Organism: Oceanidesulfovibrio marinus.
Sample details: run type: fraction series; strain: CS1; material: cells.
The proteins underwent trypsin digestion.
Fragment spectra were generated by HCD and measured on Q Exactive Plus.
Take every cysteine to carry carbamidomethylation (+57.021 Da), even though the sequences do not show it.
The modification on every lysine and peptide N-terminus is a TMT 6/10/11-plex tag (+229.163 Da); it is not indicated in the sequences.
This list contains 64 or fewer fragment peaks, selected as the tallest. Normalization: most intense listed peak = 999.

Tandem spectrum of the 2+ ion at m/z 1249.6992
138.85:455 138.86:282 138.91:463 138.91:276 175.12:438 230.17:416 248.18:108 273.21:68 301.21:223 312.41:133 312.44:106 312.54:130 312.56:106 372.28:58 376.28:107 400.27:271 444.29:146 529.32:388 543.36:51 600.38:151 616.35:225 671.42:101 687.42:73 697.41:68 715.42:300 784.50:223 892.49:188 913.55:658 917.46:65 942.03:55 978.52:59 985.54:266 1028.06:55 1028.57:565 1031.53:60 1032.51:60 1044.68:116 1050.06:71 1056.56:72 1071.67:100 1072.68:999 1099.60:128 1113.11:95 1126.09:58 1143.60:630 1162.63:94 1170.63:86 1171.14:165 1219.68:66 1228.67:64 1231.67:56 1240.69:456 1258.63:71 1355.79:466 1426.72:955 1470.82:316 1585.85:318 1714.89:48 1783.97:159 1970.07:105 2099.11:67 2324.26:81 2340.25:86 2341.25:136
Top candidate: AVESVKPADDDELAGVGIVR
Confidence: 99%
Competing matches: nothing close
Precursor mass error: +1.8 ppm | Intensity explained: 76% | Bonds covered: 18 of 19 | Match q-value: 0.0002 | From protein: Chaperonin GroEL (groL, A0A6P1ZMB9) | Position in protein: 424-443 | Organism: Oceanidesulfovibrio marinus | Observed mass: 2497.384 Da | Residues the ladder does not order: P7-A8
Labelled peaks: 175.12 y1 | 444.29 y4 | 543.36 y5 | 600.38 y6 | 671.42 y7 | 784.50 y8 | 913.55 y9 | 1028.57 y10 | 1143.60 y11 | 1258.63 y12 | 1426.72 y14 | 1783.97 y15 | 892.49 y15++ | 942.03 y16++ | 1970.07 y17 | 985.54 y17++ | 2099.11 y18 | 1050.06 y18++ | 1099.60 y19++ | 301.21 b1 | 400.27 b2 | 529.32 b3 | 616.35 b4 | 715.42 b5 | 1072.68 b6 | 1355.79 b9 | 1470.82 b10 | 1585.85 b11 | 1714.89 b12 | 978.52 b15++ | 1028.06 b16++ | 1056.56 b17++ | 1113.11 b18++ | 2324.26 b19 | 1162.63 b19++ | 697.41 b5-H2O | 273.21 a1 | 372.28 a2 | 687.42 a5 | 1044.68 a6 | 1240.69 parent-H2O++ | 230.17 tag ion